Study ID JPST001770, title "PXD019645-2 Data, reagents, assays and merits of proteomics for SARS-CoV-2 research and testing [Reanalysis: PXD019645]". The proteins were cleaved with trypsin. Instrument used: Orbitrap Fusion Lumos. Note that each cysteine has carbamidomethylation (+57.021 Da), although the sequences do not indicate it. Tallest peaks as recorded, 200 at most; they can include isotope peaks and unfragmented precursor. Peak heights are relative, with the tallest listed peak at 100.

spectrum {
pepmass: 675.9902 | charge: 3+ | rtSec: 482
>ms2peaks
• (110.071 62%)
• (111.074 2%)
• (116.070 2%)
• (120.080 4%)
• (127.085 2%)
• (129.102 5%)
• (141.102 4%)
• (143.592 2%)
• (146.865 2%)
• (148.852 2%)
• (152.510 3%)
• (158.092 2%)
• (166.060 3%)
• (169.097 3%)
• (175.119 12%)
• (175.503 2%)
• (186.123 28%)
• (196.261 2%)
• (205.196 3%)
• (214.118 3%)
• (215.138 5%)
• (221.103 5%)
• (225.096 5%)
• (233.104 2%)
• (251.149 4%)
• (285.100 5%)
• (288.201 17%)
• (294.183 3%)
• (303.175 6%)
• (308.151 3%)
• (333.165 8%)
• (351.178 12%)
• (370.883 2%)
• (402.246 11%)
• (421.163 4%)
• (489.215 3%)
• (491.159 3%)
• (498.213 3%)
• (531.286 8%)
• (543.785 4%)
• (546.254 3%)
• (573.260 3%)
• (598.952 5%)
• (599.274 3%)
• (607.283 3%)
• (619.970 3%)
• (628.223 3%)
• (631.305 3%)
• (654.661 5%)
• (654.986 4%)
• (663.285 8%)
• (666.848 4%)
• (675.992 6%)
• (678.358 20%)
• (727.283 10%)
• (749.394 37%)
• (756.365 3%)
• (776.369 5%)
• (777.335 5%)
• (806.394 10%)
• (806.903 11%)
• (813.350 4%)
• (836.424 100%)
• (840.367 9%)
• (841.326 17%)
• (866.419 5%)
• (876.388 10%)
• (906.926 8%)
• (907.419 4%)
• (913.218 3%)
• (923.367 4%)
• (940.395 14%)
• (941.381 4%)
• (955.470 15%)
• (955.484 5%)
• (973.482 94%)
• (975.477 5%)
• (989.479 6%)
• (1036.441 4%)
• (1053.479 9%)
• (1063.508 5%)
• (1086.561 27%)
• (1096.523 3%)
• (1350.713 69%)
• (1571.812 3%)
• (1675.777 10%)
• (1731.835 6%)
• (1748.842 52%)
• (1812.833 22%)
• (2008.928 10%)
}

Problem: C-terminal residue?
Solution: R, arginine.

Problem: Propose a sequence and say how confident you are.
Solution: NVHM(ox)NDNVLHSAFEVGAR
Assignment confidence: confident, 99%

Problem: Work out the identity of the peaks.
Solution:
110.07 H immonium
111.07 H immonium isotope
120.08 F immonium
158.09 y1-NH3+
175.12 y1+
186.12 a2+
214.12 b2+
225.10 int(HS)
251.15 int(LH)
285.10 int(HM(ox))
303.18 y3+
333.17 b3-H2O+
351.18 b3+
402.25 y4+
421.16 b7++
498.21 b4+
531.29 y5+
543.79 y10++
654.66 parent-CH4SO+++
663.29 b6-CH4SO+
675.99 parent+++
678.36 y6+
727.28 b6+
749.39 y7+
756.37 y14-NH3++
836.42 y8+
841.33 b7+
906.93 y16++
907.42 y16++ isotope
923.37 b8-NH3+
940.40 b8+
955.47 y9-H2O+
973.48 y9+
989.48 b9-CH4SO+
1036.44 b9-NH3+
1053.48 b9+
1086.56 y10+
1675.78 y15+
1748.84 y16-CH4SO+
1812.83 y16+

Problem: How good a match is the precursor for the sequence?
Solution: m/z (calc) = 675.9902; error = +0.1 ppm.

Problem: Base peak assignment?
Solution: The ion y8+ accounts for m/z 836.424: the last 8 residues (SAFEVGAR), charge 1+.

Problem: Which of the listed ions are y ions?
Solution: y1, y3, y4, y5, y6, y7, y8, y9, y10, y15 and y16.